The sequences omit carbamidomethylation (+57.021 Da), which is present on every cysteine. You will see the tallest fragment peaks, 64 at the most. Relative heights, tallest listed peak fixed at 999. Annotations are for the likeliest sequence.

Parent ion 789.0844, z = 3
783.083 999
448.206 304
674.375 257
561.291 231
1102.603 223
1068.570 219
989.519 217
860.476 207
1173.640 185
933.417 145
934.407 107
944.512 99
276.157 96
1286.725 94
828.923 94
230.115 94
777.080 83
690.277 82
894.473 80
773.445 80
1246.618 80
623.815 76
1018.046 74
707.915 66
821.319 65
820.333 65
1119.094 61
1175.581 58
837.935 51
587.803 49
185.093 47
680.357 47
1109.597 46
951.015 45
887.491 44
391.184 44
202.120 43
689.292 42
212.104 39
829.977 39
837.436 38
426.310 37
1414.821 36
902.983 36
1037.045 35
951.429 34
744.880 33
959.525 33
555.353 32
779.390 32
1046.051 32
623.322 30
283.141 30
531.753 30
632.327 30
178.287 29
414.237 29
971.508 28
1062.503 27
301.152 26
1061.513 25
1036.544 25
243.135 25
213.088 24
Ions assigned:
202.120 → a2
212.104 → b2-H2O
213.088 → b2-NH3
230.115 → b2
243.135 → internal LE
276.157 → y2
301.152 → internal GDK
391.184 → y3
414.237 → internal LGDK
426.310 → internal IKIA
448.206 → y4
531.753 → b9-NH3++
561.291 → y5
587.803 → b10-H2O++
623.322 → b11-H2O++
623.815 → b11-NH3++
632.327 → b11++
674.375 → y6
680.357 → b12-NH3++
689.292 → b6-H2O
690.277 → b6-NH3
707.915 → y13++
744.880 → b13-NH3++
773.445 → y7
783.083 → precursor-H2O+++
820.333 → b7-H2O
821.319 → b7-NH3
829.977 → y15++
837.436 → b15-H2O++
837.935 → b15-NH3++
860.476 → y8
887.491 → y16++
894.473 → b16-NH3++
902.983 → b16++
933.417 → b8-H2O
934.407 → b8-NH3
944.512 → y17++
951.015 → b17-NH3++
951.429 → b8
959.525 → b17++
971.508 → y9-H2O
989.519 → y9
1018.046 → y18++
1036.544 → b19-H2O++
1037.045 → b19-NH3++
1061.513 → b9-H2O
1062.503 → b9-NH3
1068.570 → y19++
1102.603 → y10
1109.597 → b20++
1119.094 → y20++
1173.640 → y11
1175.581 → b10-NH3
1246.618 → b11-NH3
1286.725 → y12
1414.821 → y13
Best match: QTTFNDMIKIALESVLLGDKE - very high, 99%
Mods: none; Molecular formula: C104H173N25O35S; Explained intensity: 93%; Bond coverage: 19 of 20; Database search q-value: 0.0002; Protein match: Purine nucleoside phosphorylase DeoD-type (deoD, P0ABP9); Residues: 219-239; Taxon: Escherichia coli; Observed mass: 2364.231 Da; Stretches of unproven order: M7-I8

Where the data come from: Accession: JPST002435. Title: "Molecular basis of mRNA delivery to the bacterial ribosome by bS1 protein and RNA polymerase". This sample is of Escherichia coli origin. Recorded for this sample: fraction: peptide SEC fraction 7. Digestion was done with trypsin. Spectra were recorded on Orbitrap Fusion Lumos using HCD fragmentation.